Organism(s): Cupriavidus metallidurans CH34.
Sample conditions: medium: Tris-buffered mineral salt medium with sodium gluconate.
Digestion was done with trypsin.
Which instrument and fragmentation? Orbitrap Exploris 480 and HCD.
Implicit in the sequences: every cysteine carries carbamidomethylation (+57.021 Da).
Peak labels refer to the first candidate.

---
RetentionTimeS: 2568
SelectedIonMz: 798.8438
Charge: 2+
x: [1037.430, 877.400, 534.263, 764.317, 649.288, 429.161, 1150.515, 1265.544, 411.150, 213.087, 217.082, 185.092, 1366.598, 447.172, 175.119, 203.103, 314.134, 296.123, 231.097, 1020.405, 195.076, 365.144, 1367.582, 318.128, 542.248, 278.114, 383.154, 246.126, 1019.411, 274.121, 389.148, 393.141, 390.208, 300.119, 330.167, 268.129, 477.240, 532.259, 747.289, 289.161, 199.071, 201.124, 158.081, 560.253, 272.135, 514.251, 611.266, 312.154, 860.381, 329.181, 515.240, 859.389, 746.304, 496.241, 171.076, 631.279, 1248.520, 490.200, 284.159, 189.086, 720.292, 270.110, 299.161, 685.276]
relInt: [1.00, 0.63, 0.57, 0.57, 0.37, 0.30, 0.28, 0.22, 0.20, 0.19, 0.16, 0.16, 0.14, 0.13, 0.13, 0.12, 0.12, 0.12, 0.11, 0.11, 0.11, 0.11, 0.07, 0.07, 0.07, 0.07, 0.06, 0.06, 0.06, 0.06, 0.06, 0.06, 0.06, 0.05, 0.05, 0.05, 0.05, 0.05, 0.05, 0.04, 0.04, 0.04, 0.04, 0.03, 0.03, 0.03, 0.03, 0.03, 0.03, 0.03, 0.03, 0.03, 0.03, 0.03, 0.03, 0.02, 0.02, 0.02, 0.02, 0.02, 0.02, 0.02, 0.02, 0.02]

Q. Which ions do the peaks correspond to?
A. 171.076 int. ST-H2O | 175.119 y1 | 189.086 int. ST | 199.071 int. TD-H2O | 203.103 a2 | 213.087 b2-H2O | 217.082 int. TD | 231.097 b2 | 246.126 int. LC-CO | 272.135 y2-NH3 | 274.121 int. LC | 289.161 y2 | 300.119 int. TTD-H2O | 312.154 int. TDL-H2O | 314.134 b3-H2O | 318.128 int. TTD | 330.167 int. TDL | 389.148 int. DLC | 390.208 y3 | 429.161 b4-H2O | 447.172 b4 | 477.240 y4 | 490.200 int. TDLC | 532.259 a5 | 534.263 y5 | 542.248 b5-H2O | 560.253 b5 | 631.279 y6-H2O | 649.288 y6 | 720.292 b6 | 746.304 y7-H2O | 747.289 y7-NH3 | 764.317 y7 | 859.389 y8-H2O | 860.381 y8-NH3 | 877.400 y8 | 1019.411 y9-H2O | 1020.405 y9-NH3 | 1037.430 y9 | 1150.515 y10 | 1248.520 y11-NH3 | 1265.544 y11 | 1366.598 y12

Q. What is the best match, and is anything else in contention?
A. ETTDLCLDDGSTNR (prob. 0.99)

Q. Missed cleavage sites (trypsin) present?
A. No missed sites.

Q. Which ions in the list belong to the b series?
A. b2, b4, b5 and b6.

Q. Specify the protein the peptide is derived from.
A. Uncharacterized protein (Rmet_2016, Q1LLT1), residues 91 to 104.